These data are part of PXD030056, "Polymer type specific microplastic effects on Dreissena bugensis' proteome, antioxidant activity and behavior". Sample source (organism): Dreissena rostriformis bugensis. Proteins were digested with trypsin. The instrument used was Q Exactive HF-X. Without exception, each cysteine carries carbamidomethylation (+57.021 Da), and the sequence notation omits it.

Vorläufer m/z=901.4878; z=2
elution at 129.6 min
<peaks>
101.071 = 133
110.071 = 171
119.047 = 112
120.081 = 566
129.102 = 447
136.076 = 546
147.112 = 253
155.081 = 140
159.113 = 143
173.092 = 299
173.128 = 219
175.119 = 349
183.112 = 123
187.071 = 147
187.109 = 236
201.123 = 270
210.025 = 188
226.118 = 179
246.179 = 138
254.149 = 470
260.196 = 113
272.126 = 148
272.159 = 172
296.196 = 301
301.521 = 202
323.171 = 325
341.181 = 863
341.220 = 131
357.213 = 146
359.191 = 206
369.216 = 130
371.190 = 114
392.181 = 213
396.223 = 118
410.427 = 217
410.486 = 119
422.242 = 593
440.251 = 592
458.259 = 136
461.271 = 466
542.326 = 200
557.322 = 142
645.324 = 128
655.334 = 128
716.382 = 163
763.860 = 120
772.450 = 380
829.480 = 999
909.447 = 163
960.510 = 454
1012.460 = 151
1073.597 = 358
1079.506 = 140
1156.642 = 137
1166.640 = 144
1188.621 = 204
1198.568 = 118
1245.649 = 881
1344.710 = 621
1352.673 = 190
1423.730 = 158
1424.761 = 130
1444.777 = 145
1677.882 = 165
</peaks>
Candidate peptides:
1. ATVSVVGDIMGPTLSNLK, 0.99
Formula: C78H136N20O26S
Error: -2.5 ppm
Explained intensity: 57%
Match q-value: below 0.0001
Protein match: Alpha-2-macroglobulin (DPMN_107739, A0A9D4K7I7)
Position in protein: 1091-1108
Residues whose order the peaks leave open: A1-T2, P12-L14, S15-N16
Matched peaks: 129.10 y1-H2O; 147.11 y1; 155.08 b2-H2O; 159.11 VS-CO internal; 173.09 b2; 173.13 TV-CO internal; 183.11 TV-H2O internal; 187.11 VS internal; 201.12 TV internal; 254.15 b3-H2O; 260.20 y2; 272.13 VGD internal; 272.16 b3; 341.18 b4-H2O; 357.21 y3-NH3; 359.19 b4; 371.19 VVGD internal; 440.25 b5-H2O; 458.26 b5; 461.27 y4; 557.32 b6; 772.45 y7; 829.48 y8; 960.51 y9; 1073.60 y10; 1188.62 y11; 1245.65 y12; 1344.71 y13